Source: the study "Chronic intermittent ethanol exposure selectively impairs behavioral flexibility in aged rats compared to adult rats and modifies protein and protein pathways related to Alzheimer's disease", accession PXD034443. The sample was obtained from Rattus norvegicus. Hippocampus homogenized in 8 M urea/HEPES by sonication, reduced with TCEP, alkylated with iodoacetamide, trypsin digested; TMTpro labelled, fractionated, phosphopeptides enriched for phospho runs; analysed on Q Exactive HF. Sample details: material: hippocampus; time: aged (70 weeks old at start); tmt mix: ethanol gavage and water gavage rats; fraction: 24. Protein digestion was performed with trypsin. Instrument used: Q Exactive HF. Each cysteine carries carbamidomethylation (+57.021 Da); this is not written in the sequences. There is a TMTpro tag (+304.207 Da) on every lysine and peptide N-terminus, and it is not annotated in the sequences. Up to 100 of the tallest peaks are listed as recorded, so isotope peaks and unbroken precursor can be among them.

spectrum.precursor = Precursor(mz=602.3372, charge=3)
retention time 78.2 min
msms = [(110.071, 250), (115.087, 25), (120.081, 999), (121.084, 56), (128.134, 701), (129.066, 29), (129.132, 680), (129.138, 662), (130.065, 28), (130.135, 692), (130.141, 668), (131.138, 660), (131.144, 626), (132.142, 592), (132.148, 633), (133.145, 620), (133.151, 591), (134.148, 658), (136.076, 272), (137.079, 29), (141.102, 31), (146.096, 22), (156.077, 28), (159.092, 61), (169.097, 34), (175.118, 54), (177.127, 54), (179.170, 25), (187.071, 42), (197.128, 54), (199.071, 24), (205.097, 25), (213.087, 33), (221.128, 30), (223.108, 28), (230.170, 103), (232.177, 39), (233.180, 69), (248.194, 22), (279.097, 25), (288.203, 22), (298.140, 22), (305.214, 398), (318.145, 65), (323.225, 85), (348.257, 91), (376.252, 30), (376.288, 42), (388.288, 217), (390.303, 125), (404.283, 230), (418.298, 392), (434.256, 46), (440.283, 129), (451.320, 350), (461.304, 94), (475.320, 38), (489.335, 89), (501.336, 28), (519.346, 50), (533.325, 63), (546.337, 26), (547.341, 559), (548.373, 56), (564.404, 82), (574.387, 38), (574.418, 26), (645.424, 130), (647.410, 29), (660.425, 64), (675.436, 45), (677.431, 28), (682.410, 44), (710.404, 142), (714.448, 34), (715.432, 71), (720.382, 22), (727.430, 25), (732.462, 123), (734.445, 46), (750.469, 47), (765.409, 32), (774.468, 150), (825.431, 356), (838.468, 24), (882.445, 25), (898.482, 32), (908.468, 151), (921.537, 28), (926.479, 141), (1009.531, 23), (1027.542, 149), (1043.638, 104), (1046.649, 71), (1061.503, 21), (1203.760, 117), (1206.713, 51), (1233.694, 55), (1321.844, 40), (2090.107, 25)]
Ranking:
  IEYDTFGE[Dehydrated]LK | good
Mods: dehydration on E8
Formula: C72[13C]14H131N13[15N]4O24
Error: -0.3 ppm
Explained intensity: 76%
Protein: Fumarate hydratase, mitochondrial (Fh, P14408)
Ion assignments: y1 451.320, y2 564.404, y3 675.436, y4 732.462, b1 418.298, b2 547.341, b3 710.404, b4 825.431, b5 926.479, y4-H2O 714.448, y4-NH3 715.432, b5-H2O 908.468, a1 390.303, a2 519.346, a3 682.410, a5 898.482, internal FG 205.097, internal YD 279.097, F immonium 120.081, Y immonium 136.076, cleaved tag 305.214, reporter 128.134, reporter 129.132, reporter 129.138, reporter 130.135, reporter 130.141, reporter 131.138, reporter 131.144, reporter 132.142, reporter 132.148, reporter 133.145, reporter 133.151, reporter 134.148, F immonium 13C 121.084, Y immonium 13C 137.079